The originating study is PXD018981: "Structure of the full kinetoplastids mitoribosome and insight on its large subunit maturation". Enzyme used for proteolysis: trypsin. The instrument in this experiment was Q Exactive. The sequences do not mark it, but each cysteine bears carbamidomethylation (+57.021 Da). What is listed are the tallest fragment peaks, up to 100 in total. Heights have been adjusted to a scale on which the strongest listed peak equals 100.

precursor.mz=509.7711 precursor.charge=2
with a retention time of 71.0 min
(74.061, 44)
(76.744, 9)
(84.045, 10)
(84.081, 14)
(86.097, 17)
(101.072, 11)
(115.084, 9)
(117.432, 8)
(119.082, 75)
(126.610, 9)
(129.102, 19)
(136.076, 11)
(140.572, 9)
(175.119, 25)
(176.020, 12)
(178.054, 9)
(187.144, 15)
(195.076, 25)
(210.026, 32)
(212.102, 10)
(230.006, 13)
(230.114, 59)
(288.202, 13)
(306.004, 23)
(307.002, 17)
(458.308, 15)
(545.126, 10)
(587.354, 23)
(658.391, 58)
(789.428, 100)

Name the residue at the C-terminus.
R (arginine).

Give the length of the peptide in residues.
Peptide length = 9 residues.

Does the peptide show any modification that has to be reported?
Negative.

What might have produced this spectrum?
1. TQMAEGILR | 0.99

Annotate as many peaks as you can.
74.061 a1; 84.045 E-H2O immonium; 86.097 L/I immonium; 101.072 Q immonium; 175.119 y1; 212.102 b2-H2O; 230.114 b2; 288.202 y2; 458.308 y4; 587.354 y5; 658.391 y6; 789.428 y7

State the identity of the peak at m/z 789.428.
m/z 789.428 is due to y7, that is, the last 7 residues (MAEGILR), charge 1+.